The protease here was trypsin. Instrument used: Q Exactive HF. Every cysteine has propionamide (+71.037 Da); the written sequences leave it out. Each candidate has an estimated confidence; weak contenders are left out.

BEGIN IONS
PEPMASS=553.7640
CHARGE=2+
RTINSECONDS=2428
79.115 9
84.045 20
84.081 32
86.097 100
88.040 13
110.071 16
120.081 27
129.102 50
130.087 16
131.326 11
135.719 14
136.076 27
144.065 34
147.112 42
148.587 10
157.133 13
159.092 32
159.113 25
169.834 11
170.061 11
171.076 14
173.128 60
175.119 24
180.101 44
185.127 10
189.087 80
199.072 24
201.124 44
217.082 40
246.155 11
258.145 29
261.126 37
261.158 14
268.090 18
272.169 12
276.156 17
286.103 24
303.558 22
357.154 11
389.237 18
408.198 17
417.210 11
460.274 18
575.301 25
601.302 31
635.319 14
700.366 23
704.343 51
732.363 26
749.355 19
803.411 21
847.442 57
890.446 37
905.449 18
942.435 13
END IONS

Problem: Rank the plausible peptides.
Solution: DTSVEDALEK (prob. 99%)

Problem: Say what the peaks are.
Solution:
86.097 → imm(L/I)
189.087 → a2
704.343 → y6
129.102 → y1-H2O
147.112 → y1
217.082 → b2
890.446 → y8
84.081 → imm(K-NH3)
258.145 → y2-H2O
575.301 → y5
286.103 → b3-H2O
199.072 → b2-H2O
803.411 → y7
84.045 → imm(E-H2O)
389.237 → y3
460.274 → y4
276.156 → y2
130.087 → y1-NH3
88.040 → a1

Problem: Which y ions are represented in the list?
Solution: y1, y2, y3, y4, y5, y6, y7 and y8.

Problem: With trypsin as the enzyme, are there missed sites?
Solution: It has none.